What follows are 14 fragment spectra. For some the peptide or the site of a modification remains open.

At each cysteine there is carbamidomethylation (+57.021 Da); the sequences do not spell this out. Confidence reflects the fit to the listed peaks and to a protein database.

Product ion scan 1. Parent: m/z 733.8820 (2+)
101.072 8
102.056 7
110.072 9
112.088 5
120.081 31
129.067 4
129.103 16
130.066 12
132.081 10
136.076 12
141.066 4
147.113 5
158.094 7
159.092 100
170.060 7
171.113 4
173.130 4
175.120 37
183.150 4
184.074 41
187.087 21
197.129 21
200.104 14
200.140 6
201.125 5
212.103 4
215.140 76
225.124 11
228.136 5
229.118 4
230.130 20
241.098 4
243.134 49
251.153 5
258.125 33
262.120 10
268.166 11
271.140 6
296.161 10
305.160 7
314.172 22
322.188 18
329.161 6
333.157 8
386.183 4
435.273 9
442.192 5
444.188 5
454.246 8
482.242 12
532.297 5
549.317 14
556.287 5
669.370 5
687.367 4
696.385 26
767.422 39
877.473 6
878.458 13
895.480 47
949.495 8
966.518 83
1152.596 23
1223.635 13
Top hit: no confident match

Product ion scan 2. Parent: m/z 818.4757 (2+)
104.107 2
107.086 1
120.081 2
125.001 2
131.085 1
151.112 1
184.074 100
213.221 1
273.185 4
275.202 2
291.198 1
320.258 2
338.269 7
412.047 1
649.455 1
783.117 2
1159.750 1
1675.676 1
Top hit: unidentified

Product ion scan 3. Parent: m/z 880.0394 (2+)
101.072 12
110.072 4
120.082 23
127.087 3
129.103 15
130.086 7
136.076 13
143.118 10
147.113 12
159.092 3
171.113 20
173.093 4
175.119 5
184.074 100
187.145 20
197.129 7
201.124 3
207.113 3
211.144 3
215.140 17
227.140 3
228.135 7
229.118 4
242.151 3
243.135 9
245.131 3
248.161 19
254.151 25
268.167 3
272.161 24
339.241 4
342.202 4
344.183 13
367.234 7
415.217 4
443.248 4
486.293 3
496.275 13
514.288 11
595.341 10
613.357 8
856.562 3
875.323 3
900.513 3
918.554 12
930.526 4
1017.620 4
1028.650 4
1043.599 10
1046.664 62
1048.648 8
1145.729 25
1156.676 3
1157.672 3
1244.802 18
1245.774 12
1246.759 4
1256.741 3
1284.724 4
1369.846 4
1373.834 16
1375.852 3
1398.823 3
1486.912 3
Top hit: unknown

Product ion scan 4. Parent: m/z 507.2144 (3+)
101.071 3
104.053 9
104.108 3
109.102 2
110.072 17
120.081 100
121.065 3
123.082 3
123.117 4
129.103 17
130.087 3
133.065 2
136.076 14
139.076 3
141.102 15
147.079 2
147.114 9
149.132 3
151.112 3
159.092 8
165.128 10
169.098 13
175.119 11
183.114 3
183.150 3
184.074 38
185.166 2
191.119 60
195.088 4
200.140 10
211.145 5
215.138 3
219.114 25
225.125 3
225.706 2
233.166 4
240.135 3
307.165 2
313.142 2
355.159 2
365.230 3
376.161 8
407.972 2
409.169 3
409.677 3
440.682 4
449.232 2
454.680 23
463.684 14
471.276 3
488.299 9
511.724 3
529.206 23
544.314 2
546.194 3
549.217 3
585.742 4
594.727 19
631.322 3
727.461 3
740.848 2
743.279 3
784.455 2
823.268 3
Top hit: not identified

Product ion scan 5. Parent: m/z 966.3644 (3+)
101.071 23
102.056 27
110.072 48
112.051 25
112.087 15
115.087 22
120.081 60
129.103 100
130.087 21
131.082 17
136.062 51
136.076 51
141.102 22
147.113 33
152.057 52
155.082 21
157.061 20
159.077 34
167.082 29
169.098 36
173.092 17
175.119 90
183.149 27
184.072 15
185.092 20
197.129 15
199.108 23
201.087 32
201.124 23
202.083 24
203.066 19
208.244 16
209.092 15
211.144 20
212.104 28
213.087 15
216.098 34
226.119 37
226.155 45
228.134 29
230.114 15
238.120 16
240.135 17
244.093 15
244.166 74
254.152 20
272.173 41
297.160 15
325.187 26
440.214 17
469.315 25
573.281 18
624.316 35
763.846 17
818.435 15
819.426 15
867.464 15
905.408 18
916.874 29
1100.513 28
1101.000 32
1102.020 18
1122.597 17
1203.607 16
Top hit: no peptide assigned

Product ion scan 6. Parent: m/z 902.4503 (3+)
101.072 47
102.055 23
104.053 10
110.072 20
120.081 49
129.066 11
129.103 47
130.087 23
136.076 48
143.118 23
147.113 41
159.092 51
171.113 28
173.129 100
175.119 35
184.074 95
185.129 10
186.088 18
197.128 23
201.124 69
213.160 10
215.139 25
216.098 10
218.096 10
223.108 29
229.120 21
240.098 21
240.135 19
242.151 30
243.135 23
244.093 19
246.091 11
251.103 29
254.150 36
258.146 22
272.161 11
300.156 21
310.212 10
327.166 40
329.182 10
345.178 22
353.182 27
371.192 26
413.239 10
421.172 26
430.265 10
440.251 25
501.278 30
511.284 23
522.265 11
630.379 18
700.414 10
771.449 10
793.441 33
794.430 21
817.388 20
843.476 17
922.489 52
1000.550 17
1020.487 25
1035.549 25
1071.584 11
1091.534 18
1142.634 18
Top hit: SLSGIAVELQANEQDDIEYEQIIK - probable, 90%
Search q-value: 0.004 | Order not fixed by the main ion series: S1-L2, S3-G4, I5-I17, E20-I23
Peak labels: 147.113 y1+ +K, 630.379 y5+, 793.441 y6+ +Y, 922.489 y7+ +E, 201.124 b2+ +SL, 345.178 b4+ +SG, 129.103 y1-H2O+, 130.087 y1-NH3+, 327.166 b4-H2O+, 440.251 b5-H2O+, 511.284 b6-H2O+, 173.129 a2+, 240.135 LSG-H2O internal, 242.151 GIA internal, 258.146 LSG internal, 300.156 AVE internal, 329.182 SGIA internal, 353.182 ELQ-H2O internal, 371.192 ELQ internal, 413.239 IAVE internal, 421.172 YEQ internal, 101.072 immonium Q, 102.055 immonium E, 136.076 immonium Y

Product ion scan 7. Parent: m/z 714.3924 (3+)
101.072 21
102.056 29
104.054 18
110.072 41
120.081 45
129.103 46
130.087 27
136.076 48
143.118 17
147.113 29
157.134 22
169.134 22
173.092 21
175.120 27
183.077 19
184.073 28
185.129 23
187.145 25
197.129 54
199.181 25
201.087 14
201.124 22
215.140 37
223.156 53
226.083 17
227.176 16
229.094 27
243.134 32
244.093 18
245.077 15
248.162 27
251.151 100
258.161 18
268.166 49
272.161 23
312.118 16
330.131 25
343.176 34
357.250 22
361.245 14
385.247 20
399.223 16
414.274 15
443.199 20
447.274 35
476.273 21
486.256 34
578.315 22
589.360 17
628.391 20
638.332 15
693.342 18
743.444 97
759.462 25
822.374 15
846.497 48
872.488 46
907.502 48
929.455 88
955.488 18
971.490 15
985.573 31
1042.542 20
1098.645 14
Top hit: unidentified

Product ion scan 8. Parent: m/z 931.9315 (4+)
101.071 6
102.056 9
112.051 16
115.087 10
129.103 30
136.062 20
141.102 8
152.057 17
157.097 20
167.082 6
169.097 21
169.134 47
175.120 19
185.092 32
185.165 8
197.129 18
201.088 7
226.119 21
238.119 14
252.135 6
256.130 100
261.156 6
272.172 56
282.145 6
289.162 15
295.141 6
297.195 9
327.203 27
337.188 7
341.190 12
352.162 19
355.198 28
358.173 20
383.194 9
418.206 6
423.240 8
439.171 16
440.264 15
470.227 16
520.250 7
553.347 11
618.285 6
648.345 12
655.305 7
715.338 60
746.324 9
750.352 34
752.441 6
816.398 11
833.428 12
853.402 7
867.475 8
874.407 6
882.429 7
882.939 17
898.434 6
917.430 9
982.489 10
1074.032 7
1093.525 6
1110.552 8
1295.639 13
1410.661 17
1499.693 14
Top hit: no peptide assigned

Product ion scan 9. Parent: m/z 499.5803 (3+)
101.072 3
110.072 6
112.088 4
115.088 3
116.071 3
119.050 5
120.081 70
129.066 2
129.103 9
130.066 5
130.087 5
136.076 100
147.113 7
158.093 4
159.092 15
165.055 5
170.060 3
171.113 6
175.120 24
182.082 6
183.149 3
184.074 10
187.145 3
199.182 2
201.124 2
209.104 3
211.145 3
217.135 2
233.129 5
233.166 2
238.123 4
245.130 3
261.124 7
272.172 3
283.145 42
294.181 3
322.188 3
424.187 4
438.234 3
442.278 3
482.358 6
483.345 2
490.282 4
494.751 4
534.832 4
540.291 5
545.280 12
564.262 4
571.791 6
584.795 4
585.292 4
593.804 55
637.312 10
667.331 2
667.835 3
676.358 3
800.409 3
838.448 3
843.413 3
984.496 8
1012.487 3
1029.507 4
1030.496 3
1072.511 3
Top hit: unidentified

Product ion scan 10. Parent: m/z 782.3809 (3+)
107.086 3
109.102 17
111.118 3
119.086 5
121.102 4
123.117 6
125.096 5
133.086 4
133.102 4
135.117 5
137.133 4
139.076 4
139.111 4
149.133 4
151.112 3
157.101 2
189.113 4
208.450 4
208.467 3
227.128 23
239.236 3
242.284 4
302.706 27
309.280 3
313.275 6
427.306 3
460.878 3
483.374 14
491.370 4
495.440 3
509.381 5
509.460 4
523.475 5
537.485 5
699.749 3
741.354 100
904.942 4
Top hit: not identified

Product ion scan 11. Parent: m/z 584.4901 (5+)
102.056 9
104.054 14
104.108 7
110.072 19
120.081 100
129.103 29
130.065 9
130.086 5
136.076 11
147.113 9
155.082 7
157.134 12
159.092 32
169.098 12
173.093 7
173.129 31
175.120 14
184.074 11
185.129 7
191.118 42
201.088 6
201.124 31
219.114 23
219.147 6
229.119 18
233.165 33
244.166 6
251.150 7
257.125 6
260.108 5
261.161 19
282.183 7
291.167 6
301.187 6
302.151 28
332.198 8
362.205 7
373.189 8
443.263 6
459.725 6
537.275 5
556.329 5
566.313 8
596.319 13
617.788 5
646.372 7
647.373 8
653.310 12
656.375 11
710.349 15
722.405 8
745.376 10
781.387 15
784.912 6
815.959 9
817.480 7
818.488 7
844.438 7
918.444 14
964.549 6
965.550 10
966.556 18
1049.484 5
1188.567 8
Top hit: unassigned

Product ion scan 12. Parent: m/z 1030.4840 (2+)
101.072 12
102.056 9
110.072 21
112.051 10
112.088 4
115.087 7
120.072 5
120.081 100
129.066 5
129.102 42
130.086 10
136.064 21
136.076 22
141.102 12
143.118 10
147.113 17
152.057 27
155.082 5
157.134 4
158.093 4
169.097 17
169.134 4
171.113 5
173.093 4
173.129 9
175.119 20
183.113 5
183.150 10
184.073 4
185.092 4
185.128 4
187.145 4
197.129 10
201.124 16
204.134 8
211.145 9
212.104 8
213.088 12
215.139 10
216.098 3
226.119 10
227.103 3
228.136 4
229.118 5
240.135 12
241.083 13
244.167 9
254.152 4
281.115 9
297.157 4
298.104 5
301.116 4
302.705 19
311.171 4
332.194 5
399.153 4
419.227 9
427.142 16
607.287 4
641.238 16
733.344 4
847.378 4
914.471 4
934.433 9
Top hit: no reliable match

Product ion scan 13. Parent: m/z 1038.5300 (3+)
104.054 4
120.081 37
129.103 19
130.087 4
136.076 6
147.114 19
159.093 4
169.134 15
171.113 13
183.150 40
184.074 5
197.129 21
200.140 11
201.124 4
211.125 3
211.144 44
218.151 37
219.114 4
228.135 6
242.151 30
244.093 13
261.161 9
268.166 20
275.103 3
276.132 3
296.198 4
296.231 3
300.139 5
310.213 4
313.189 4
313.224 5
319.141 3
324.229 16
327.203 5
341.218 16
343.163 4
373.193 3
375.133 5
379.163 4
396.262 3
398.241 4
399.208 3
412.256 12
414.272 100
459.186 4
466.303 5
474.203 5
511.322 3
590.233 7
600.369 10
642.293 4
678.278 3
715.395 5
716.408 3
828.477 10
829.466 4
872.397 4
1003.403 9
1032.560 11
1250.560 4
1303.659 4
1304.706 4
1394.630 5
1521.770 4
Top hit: unidentified

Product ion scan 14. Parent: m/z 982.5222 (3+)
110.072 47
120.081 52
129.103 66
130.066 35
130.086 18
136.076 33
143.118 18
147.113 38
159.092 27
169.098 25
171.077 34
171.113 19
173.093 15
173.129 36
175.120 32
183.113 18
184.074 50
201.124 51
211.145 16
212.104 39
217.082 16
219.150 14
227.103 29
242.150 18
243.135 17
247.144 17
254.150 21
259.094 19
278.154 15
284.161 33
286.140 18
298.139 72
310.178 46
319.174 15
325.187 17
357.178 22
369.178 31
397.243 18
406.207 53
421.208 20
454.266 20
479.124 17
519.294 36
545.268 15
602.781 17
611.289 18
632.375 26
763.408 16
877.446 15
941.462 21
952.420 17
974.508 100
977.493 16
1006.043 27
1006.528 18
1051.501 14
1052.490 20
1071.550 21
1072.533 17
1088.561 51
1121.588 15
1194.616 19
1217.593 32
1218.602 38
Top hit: unassigned

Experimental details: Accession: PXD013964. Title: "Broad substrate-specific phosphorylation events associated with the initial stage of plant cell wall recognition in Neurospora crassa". The origin of the sample is Neurospora crassa. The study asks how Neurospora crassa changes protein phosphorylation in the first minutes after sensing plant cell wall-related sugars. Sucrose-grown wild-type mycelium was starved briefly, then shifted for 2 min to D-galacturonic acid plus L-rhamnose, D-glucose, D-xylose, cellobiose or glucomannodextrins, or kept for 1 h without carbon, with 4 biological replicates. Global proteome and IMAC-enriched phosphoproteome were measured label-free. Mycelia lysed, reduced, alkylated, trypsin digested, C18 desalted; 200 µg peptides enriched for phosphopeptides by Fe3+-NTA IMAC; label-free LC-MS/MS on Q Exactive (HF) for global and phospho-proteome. Digest: trypsin.